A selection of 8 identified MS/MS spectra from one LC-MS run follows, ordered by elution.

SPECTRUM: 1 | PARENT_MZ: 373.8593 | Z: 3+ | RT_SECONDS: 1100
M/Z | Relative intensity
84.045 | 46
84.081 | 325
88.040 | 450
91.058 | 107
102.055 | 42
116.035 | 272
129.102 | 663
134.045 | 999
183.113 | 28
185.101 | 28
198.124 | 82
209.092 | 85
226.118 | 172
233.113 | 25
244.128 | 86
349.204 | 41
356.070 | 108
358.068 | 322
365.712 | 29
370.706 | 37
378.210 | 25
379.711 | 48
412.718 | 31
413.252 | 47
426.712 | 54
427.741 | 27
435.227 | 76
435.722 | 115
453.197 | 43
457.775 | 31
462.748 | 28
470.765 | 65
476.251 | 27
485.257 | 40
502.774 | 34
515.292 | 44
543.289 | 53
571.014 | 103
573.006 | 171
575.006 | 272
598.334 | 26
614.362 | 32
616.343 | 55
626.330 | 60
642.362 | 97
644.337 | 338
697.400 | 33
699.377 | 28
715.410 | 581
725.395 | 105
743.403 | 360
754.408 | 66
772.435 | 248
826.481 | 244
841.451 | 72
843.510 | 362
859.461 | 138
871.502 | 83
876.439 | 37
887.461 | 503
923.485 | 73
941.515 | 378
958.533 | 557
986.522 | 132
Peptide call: DKTKREEVD (confidence 98%)
Theoretical neutral mass: 1118.5568 Da
Intensity explained: 43%
Neutral mass: 1118.556 Da
Identified fragments:
- 134.05: y1
- 958.53: a8
- 887.46: b7
- 88.04: a1
- 84.08: immonium K-NH3
- 116.04: y1-H2O
- 226.12: b2-H2O
- 859.46: a7
- 986.52: b8
- 435.72: b7-NH3++
- 244.13: b2
- 435.23: b7-H2O++
- 543.29: internal-KREE
- 379.71: b6++
- 84.05: immonium E-H2O
- 515.29: internal-TKRE
- 102.06: immonium E
- 485.26: b8-NH3++
- 876.44: y7
- 370.71: b6-H2O++
- 502.77: y8++
- 233.11: y2

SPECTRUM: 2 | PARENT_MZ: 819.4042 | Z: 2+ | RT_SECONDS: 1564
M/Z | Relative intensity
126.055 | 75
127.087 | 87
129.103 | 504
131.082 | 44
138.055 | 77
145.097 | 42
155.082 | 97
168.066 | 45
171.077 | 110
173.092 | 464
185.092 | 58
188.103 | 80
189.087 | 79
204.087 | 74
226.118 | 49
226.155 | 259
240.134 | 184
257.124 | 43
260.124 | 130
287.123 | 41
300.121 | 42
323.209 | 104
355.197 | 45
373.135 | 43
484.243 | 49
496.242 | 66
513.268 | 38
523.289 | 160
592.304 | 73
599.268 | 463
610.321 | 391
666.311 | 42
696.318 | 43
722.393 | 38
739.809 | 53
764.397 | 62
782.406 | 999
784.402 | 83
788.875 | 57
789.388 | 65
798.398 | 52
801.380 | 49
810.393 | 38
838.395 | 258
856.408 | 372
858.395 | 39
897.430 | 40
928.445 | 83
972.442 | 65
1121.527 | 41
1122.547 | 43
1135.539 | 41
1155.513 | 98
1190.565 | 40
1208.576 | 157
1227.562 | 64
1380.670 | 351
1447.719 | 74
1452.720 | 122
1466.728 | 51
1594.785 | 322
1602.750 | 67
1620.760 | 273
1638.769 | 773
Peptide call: EKPKEEDPPKAESPG (confidence 99%)
Theoretical neutral mass: 1636.7944 Da
Intensity explained: 50%
Neutral mass: 1636.794 Da
Identified fragments:
- 782.41: y8
- 173.09: y2
- 599.27: internal-PKEED
- 610.32: internal-PPKAES
- 856.41: b7
- 1380.67: y13
- 838.40: b7-H2O
- 240.13: b2-H2O
- 523.29: internal-PPKAE
- 260.12: y3
- 323.21: internal-PPK
- 1155.51: y11
- 155.08: y2-H2O
- 1447.72: b13-H2O
- 764.40: y8-H2O
- 484.24: internal-PKEE
- 355.20: b3
- 696.32: internal-PKEEDP
- 897.43: y9
- 513.27: internal-PKAES
- 810.39: precursor-H2O++

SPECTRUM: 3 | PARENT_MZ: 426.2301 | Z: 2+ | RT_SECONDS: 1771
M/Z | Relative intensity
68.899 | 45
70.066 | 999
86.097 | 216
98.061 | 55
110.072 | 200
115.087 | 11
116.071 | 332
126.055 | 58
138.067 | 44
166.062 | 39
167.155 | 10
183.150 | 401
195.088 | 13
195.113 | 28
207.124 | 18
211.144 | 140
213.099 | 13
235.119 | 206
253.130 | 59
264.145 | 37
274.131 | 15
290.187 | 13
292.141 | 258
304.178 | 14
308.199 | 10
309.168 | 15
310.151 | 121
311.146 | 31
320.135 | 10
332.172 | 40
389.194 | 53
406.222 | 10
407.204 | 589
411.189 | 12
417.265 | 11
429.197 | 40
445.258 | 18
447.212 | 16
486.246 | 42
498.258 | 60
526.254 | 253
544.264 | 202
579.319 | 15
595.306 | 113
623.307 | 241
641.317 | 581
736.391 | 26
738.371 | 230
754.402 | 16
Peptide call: LPPHPGHP (confidence 99%)
Theoretical neutral mass: 850.4450 Da
Intensity explained: 90%
Neutral mass: 850.446 Da
Identified fragments:
- 70.07: immonium P
- 407.20: y4
- 641.32: y6
- 183.15: a2
- 116.07: y1
- 292.14: y3-H2O
- 526.25: internal-PHPGH
- 623.31: internal-PPHPGH
- 738.37: y7
- 86.10: immonium L/I
- 235.12: y2-H2O
- 544.26: y5
- 110.07: immonium H
- 211.14: b2
- 310.15: y3
- 253.13: y2
- 98.06: y1-H2O
- 389.19: y4-H2O
- 486.25: internal-PPHPG
- 429.20: internal-HPGH
- 332.17: internal-PPH
- 195.11: internal-PP
- 736.39: b7
- 445.26: b4
- 290.19: b3-H2O
- 195.09: internal-GH
- 417.27: a4
- 308.20: b3

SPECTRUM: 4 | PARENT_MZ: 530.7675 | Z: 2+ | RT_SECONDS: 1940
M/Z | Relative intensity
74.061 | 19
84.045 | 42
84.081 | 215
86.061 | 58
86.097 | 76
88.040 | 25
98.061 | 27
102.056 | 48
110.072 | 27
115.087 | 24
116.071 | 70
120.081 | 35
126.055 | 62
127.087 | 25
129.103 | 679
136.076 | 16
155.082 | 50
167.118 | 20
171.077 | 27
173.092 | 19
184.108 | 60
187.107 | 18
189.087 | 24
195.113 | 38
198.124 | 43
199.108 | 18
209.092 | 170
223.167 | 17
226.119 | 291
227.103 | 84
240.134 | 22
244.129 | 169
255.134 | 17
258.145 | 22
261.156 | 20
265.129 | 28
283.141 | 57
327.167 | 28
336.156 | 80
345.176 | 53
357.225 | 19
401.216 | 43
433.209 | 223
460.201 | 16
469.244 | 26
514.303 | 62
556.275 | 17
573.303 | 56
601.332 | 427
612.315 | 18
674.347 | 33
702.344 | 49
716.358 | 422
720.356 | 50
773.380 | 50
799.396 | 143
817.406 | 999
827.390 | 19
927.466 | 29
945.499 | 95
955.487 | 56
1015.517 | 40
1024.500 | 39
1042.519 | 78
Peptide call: DKTDSLREP (confidence 99%)
Theoretical neutral mass: 1059.5197 Da
Intensity explained: 58%
Neutral mass: 1059.520 Da
Identified fragments:
- 817.41: y7
- 601.33: y5
- 716.36: y6
- 226.12: b2-H2O
- 84.08: immonium K-NH3
- 244.13: b2
- 799.40: b7-NH3
- 945.50: y8
- 227.10: b2-NH3
- 86.10: immonium L/I
- 116.07: y1
- 514.30: y4
- 345.18: b3
- 102.06: immonium E
- 401.22: y3
- 84.05: immonium E-H2O
- 927.47: b8-H2O
- 327.17: b3-H2O
- 98.06: y1-H2O
- 88.04: a1
- 74.06: immonium T
- 357.23: internal-SLR
- 460.20: b4

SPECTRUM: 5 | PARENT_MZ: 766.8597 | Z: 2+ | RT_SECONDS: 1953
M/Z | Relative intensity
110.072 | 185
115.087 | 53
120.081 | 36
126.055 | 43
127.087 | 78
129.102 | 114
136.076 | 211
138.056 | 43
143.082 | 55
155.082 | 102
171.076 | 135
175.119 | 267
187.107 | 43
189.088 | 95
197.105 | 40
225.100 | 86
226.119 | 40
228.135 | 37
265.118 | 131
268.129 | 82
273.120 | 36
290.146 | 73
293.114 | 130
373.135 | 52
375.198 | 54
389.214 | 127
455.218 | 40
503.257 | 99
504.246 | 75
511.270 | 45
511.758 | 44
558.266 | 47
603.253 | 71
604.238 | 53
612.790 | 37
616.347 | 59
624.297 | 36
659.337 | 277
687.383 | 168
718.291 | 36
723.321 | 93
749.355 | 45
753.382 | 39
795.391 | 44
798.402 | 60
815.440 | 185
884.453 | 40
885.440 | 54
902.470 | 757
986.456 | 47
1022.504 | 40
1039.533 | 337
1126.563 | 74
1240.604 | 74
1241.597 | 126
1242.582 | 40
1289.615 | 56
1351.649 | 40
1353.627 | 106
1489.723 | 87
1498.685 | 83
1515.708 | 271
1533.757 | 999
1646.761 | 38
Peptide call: YENSHSQAINVDR (confidence 99%)
Theoretical neutral mass: 1531.7015 Da
Intensity explained: 47%
Neutral mass: 1531.705 Da
Identified fragments:
- 902.47: y8
- 1039.53: y9
- 175.12: y1
- 136.08: immonium Y
- 110.07: immonium H
- 815.44: y7
- 687.38: y6
- 265.12: a2
- 293.11: b2
- 389.21: y3
- 503.26: y4
- 225.10: internal-SH
- 1240.60: y11
- 1126.56: y10
- 290.15: y2
- 798.40: y7-NH3
- 616.35: y5
- 885.44: y8-NH3
- 511.27: y9-H2O++
- 511.76: y9-NH3++
- 1351.65: y12-H2O
- 197.11: internal-SH-CO
- 884.45: y8-H2O
- 1022.50: y9-NH3
- 228.14: internal-IN
- 273.12: y2-NH3

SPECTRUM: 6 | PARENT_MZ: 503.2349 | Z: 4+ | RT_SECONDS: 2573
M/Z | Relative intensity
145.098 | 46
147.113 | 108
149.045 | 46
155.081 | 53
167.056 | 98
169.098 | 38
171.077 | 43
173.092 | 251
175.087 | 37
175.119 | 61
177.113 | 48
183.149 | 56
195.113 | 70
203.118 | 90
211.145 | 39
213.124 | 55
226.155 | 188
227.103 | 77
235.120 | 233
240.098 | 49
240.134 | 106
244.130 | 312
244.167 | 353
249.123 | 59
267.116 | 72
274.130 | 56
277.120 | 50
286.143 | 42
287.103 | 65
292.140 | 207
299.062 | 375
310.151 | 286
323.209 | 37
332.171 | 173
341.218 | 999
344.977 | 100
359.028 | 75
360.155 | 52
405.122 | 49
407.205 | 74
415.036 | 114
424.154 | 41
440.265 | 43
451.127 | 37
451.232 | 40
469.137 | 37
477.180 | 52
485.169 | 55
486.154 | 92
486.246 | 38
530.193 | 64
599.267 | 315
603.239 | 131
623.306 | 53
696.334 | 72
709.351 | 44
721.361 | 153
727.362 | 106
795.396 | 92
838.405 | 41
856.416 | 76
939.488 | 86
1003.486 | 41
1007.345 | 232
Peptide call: M[Oxidation]FEQDFEKPKEEDPPK (confidence 90%)
Theoretical neutral mass: 2008.9088 Da
Intensity explained: 33%
Neutral mass: 2008.910 Da
Identified fragments:
- 341.22: y3
- 244.17: y2
- 599.27: internal-PKEED
- 226.16: y2-H2O
- 603.24: b5-CH4SO
- 147.11: y1
- 939.49: y8
- 267.12: a2
- 360.16: b3-CH4SO
- 424.15: b3
- 323.21: y3-H2O

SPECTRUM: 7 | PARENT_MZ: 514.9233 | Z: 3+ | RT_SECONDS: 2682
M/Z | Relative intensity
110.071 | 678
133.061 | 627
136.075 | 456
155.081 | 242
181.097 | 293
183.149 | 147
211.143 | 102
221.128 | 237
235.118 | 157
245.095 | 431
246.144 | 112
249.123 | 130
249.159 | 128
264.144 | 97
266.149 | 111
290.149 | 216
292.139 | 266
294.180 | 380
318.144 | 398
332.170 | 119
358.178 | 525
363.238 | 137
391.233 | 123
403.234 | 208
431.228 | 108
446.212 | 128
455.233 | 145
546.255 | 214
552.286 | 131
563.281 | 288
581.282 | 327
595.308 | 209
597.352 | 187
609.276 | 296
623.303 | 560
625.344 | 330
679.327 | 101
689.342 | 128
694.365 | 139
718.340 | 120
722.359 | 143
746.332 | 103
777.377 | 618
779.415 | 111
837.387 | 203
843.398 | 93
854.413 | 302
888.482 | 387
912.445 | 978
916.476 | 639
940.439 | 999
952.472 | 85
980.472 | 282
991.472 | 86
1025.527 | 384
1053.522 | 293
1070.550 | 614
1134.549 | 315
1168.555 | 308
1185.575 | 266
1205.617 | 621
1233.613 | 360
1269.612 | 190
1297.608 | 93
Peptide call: M[Oxidation]PLPPHPGHPGYIN (confidence 99%)
Theoretical neutral mass: 1541.7449 Da
Intensity explained: 58%
Neutral mass: 1541.748 Da
Identified fragments:
- 110.07: immonium H
- 916.48: b9-CH4SO
- 133.06: y1
- 1070.55: b11-CH4SO
- 623.30: internal-PPHPGH
- 358.18: b3
- 136.08: immonium Y
- 245.10: b2
- 318.14: internal-PGY
- 294.18: b3-CH4SO
- 1233.61: b12-CH4SO
- 625.34: b6-CH4SO
- 1134.55: b11
- 1168.56: y11-NH3
- 854.41: y8
- 609.28: internal-PGHPGY
- 181.10: b2-CH4SO
- 563.28: y5
- 980.47: b9
- 292.14: internal-HPG
- 1185.58: y11
- 546.26: y5-NH3
- 837.39: y8-NH3
- 1269.61: a12
- 455.23: b4
- 552.29: b5
- 446.21: internal-PGHPG
- 689.34: b6
- 391.23: b4-CH4SO
- 332.17: internal-PPH
- 246.14: y2
- 779.42: b8-CH4SO
- 431.23: internal-PGYI
- 1297.61: b12
- 991.47: y9

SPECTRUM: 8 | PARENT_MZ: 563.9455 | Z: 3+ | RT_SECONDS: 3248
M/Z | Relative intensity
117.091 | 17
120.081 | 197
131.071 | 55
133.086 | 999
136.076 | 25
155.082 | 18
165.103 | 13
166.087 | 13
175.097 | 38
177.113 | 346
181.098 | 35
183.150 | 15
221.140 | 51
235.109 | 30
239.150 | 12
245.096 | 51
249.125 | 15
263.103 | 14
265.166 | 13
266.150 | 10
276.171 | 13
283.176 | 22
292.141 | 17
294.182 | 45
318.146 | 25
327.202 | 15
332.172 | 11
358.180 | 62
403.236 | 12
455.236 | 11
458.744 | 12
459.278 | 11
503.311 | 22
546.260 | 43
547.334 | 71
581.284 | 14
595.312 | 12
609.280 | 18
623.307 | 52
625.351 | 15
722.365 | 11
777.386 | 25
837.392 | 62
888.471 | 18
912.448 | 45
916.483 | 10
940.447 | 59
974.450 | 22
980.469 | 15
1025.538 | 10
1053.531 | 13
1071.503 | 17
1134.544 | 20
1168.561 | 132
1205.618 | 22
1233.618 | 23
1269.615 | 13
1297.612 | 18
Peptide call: M[Oxidation]PLPPHPGHPGYINF (confidence 90%)
Theoretical neutral mass: 1688.8133 Da
Intensity explained: 19%
Neutral mass: 1688.815 Da
Identified fragments:
- 120.08: immonium F
- 358.18: b3
- 245.10: b2
- 294.18: b3-CH4SO
- 181.10: b2-CH4SO
- 136.08: immonium Y
- 1233.62: b12-CH4SO
- 1134.54: b11
- 1297.61: b12
- 625.35: b6-CH4SO
- 980.47: b9
- 263.10: y2-NH3
- 166.09: y1
- 1269.62: a12
- 455.24: b4
- 916.48: b9-CH4SO

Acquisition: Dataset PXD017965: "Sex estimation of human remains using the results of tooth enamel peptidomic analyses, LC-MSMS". The sample was sourced from Homo sapiens. The sample: material: tooth enamel (archaeological remains). The peptides were measured without protease digestion. Source instrument: Q Exactive.